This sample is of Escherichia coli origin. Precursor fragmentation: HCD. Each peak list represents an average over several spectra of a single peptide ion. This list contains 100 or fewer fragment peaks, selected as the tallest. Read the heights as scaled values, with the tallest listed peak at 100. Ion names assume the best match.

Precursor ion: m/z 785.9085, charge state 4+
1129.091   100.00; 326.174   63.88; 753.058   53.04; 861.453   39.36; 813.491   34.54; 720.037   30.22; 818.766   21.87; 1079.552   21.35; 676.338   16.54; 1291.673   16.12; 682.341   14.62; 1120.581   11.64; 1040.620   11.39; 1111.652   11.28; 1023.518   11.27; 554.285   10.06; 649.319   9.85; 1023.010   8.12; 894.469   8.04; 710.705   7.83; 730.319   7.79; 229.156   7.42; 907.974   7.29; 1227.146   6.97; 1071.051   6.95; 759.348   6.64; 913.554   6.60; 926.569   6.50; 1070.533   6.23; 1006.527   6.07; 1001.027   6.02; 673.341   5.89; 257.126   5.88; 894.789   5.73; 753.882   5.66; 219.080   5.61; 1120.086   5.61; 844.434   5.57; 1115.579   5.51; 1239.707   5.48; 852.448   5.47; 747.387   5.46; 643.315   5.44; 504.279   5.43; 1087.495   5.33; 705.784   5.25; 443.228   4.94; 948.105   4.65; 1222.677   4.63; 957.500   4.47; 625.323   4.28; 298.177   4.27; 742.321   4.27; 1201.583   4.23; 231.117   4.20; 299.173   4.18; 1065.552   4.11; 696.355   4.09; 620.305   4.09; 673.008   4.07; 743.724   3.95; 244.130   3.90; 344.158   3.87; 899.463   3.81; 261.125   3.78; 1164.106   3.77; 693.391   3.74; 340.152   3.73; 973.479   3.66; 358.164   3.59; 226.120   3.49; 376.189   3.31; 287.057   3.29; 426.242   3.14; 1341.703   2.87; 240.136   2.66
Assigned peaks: 257.126 (b3); 344.158 (b4); 443.228 (b5); 620.305 (b18^3+); 973.479 (b19^2+); 649.319 (b19^3+); 1023.010 (b20^2+); 682.341 (b20^3+); 1079.552 (b21^2+); 720.037 (b21^3+); 1129.091 (b22^2+); 753.058 (b22^3+); 1227.146 (b24^2+); 1291.673 (b25^2+); 861.453 (b25^3+); 894.469 (b26^3+); 1120.086 (b22-H2O^2+); 1120.581 (b22-NH3^2+); 326.174 (PVE internal); 340.152 (EVE-H2O internal); 358.164 (EVE internal); 554.285 (PVEVE internal); 625.323 (PVEVEA internal); 894.789 (b26^3+ iso1); 1023.518 (b20^2+ iso1)
Match: AGQSVQFDVHQGPKGNHASVIVPVEVEAAVA
Assignment confidence: 0.90
Mods: none; Theoretical neutral mass: 3139.6051 Da